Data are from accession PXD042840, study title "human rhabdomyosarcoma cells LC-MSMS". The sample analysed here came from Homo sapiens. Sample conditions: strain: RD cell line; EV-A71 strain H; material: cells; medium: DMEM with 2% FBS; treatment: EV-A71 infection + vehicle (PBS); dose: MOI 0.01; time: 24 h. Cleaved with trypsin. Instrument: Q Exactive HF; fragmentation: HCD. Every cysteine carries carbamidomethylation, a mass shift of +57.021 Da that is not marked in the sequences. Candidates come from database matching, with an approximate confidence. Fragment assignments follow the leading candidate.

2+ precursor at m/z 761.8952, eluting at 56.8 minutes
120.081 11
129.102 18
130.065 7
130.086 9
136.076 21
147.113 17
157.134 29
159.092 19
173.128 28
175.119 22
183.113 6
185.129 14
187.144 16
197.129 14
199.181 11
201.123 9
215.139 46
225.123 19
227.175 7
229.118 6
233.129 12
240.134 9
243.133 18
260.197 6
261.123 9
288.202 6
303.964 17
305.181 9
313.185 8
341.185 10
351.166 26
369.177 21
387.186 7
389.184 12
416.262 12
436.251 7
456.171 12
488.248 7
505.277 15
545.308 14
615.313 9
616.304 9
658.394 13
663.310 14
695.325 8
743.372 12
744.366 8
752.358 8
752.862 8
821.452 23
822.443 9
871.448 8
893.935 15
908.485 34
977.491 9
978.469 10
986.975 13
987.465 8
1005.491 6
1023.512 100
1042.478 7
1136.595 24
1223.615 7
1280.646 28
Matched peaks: y1 +R = 175.12 | y2 +L = 288.20 | y3 +Q = 416.26 | y4 +E = 545.31 | y5 +L = 658.39 | y6 +Y = 821.45 | y7 +S = 908.49 | y8 +N[Deamidated] = 1023.51 | y9 +L = 1136.60 | y10 +S = 1223.62 | y11 +G = 1280.65 | b2 +EL = 243.13 | b4 +GS = 387.19 | b9 = 978.47 | y8-H2O = 1005.49 | b2-H2O = 225.12 | b4-H2O = 369.18 | a2 = 215.14 | int. SL-CO = 173.13 | int. SL-H2O = 183.11 | int. SL = 201.12 | int. LN[Deamidated] = 229.12 | Y immonium = 136.08
Sequences that fit:
* ELGSLN[Deamidated]SYLEQLR | 99%
Modified residues: deamidation on N6
Calculated mass: 1521.7675 Da
Mass error: +5.5 ppm
Intensity explained: 50%
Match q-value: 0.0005
Precursor neutral mass: 1521.776 Da